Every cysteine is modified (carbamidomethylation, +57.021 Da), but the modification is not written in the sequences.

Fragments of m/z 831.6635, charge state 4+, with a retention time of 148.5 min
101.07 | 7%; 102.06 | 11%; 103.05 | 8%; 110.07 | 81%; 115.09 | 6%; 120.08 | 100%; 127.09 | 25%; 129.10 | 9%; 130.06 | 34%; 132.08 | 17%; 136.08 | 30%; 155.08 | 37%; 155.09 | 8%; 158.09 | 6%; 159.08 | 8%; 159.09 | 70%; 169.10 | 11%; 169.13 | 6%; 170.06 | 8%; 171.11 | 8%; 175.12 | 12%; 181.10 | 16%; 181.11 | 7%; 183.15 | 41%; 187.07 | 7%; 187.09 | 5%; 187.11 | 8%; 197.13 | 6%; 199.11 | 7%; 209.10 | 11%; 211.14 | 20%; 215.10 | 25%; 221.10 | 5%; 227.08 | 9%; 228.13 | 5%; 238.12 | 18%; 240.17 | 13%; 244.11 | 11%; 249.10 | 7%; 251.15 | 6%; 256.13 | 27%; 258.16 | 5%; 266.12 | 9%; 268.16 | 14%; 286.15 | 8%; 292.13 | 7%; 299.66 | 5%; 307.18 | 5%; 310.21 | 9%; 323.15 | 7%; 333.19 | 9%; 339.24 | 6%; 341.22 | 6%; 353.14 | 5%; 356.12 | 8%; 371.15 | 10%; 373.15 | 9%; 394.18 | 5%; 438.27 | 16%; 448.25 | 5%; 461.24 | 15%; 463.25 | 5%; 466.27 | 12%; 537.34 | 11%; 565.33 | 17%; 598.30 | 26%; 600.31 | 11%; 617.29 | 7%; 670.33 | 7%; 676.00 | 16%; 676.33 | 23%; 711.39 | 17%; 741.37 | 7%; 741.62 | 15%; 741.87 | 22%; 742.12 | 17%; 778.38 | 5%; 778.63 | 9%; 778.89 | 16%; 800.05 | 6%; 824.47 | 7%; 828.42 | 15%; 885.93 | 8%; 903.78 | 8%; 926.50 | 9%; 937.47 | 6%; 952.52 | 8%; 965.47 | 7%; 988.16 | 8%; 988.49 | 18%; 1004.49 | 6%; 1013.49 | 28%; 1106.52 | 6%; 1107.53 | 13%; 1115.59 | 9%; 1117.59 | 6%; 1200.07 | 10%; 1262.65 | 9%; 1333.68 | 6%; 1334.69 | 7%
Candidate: VDFPTGPIVWGEPGTN[Deamidated]GQHAFYQLLHQGTR
ID confidence: near certain
PTMs: deamidation on N16
Elemental formula: C152H219N41O44
Theoretical neutral mass: 3322.6160 Da
Matched intensity: 76%
Protein match: Glucose-6-phosphate isomerase (bma-gpi-1, A0A0I9NC48)
Location: 741-770
Order not shown by the fragments: V1-D2, P4-G6, P7-V9, G11-E12, P13-T15, G17-H19, G28-T29
Identified fragments: [(175.12, "y1"), (333.19, "y3"), (461.24, "y4"), (598.30, "y5"), (299.66, "y5++"), (711.39, "y6"), (824.47, "y7"), (952.52, "y8"), (1115.59, "y9"), (1262.65, "y10"), (1333.68, "y11"), (828.42, "y14++"), (885.93, "y15++"), (1013.49, "y18++"), (676.00, "y18+++"), (1106.52, "y20++"), (800.05, "y21+++"), (988.16, "y27+++"), (741.37, "y27++++"), (215.10, "b2"), (617.29, "b6"), (926.50, "b9"), (158.09, "y1-NH3"), (1004.49, "y18-H2O++"), (187.11, "a2"), (127.09, "int(GP-CO)"), (155.08, "int(GP)"), (159.08, "int(TG)"), (171.11, "int(PT-CO)"), (181.10, "int(PT-H2O)"), (181.11, "int(HA-CO)"), (183.15, "int(PI-CO)"), (187.07, "int(GE)"), (199.11, "int(PT)"), (209.10, "int(HA)"), (211.14, "int(PI)"), (238.12, "int(PTG-H2O)"), (244.11, "int(WG)"), (251.15, "int(LH)"), (256.13, "int(PTG)"), (258.16, "int(VW-CO)"), (266.12, "int(QH)"), (268.16, "int(GPI)"), (286.15, "int(VW)"), (292.13, "int(YQ)"), (310.21, "int(PIV)"), (323.15, "int(GQH)"), (371.15, "int(PGTN[Deamidated])"), (373.15, "int(WGE)"), (394.18, "int(GQHA)"), (466.27, "int(PTGPI)"), (565.33, "int(PTGPIV)"), (101.07, "imm. Q"), (102.06, "imm. E"), (110.07, "imm. H"), (120.08, "imm. F"), (136.08, "imm. Y"), (159.09, "imm. W"), (676.33, "y18+++ iso1"), (741.62, "y27++++ iso1"), (741.87, "y27++++ iso2"), (742.12, "y27++++ iso3"), (988.49, "y27+++ iso1"), (1334.69, "y11 iso1")]

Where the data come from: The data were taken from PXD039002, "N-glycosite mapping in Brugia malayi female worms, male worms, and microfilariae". Organism(s): Brugia malayi. Sample details: material: microfilariae; time: microfilariae; treatment: PNGase F deglycosylation in 18O water; extract: total tryptic peptides (no enrichment). The digesting enzyme was trypsin. Data were collected with HCD fragmentation on Q Exactive.